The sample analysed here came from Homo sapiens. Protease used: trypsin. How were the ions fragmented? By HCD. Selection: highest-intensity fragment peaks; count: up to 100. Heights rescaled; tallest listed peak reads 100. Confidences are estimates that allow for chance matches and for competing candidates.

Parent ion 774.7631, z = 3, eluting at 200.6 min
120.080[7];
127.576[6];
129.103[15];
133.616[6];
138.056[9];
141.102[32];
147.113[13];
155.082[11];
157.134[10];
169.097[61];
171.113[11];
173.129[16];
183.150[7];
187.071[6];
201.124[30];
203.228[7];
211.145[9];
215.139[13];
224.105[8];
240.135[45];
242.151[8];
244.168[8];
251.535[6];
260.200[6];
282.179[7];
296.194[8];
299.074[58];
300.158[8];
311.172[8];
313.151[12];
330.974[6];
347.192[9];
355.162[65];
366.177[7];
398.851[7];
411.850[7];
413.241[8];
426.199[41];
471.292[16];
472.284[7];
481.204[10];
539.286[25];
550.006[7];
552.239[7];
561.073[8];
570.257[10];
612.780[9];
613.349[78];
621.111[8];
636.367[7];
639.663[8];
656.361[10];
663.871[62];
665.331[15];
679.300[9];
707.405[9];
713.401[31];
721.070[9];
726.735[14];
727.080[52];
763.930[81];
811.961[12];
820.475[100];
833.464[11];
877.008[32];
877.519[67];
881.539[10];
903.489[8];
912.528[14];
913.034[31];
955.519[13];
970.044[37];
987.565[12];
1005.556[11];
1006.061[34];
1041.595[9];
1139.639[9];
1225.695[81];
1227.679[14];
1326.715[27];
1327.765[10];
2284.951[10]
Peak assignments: y1 = 147.113 | y3 = 347.192 | y12 = 1225.695 | y12(2+) = 613.349 | y13 = 1326.715 | y13(2+) = 663.871 | y14(2+) = 713.401 | y15(2+) = 763.930 | y16(2+) = 820.475 | y17(2+) = 877.008 | y18(2+) = 912.528 | y19(2+) = 970.044 | y20(2+) = 1005.556 | b4 = 313.151 | b7 = 570.257 | y1-H2O = 129.103 | y16-NH3(2+) = 811.961 | b3-H2O = 224.105 | b5-H2O = 366.177 | b6-H2O = 481.204 | b7-H2O = 552.239 | b8-H2O = 665.331 | int. PAA = 240.135 | int. AAV = 242.151 | int. DAI = 300.158 | int. PAAA = 311.172 | int. PAAD = 355.162 | int. DAIL = 413.241 | int. PAADA = 426.199 | y18(2+) M+1 = 913.034
ID: GSPAADAILTVTPAAAVLRAEAEK (90%)
Modifications: none; Molecular formula: C101H172N28O34; Mass error: +3.6 ppm; Matched intensity: 54%